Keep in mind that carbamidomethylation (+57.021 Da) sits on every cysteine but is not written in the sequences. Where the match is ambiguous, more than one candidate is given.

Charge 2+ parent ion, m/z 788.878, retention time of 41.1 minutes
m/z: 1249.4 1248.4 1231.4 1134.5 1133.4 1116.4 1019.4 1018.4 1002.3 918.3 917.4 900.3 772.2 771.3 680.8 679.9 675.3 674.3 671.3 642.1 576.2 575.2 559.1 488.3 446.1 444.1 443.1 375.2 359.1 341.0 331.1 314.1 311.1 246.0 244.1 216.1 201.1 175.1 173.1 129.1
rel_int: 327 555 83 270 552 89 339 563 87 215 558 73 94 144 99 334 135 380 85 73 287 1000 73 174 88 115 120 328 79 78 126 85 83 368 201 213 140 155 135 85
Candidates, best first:
#1 LSQDDTENVSIEAR 99%
Formula: C63H105N19O28
Explained intensity: 85%
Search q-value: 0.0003
Source protein: Uncharacterized protein (A0A913XQA7)
Residues: 450-463
Organism: Exaiptasia diaphana
Precursor neutral mass: 1575.741 Da
Order taken from the database: L1-S2, E7-N8
Annotated peaks: 175.1 y1 | 246.0 y2 | 375.2 y3 | 488.3 y4 | 575.2 y5 | 674.3 y6 | 917.4 y8 | 1018.4 y9 | 1133.4 y10 | 1248.4 y11 | 201.1 b2 | 444.1 b4 | 559.1 b5 | 1002.3 b9 | 900.3 y8-NH3 | 1116.4 y10-NH3 | 1231.4 y11-NH3 | 679.9 y12-H2O(2+) | 311.1 b3-H2O | 642.1 b6-H2O | 173.1 a2 | 771.3 b7-H2O or y7-NH3 | 576.2 y5 isotope | 675.3 y6 isotope | 918.3 y8 isotope | 1019.4 y9 isotope | 1134.5 y10 isotope | 1249.4 y11 isotope

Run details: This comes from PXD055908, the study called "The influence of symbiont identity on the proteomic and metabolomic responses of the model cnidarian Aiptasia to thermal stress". Sample origin: Exaiptasia diaphana. Conditions of this sample: material: host tissue fraction (symbionts removed). Proteins were subjected to digestion with trypsin. Fragmentation by HCD; spectra measured on Orbitrap Fusion Lumos. Fragment tolerance: 0.5 m/z.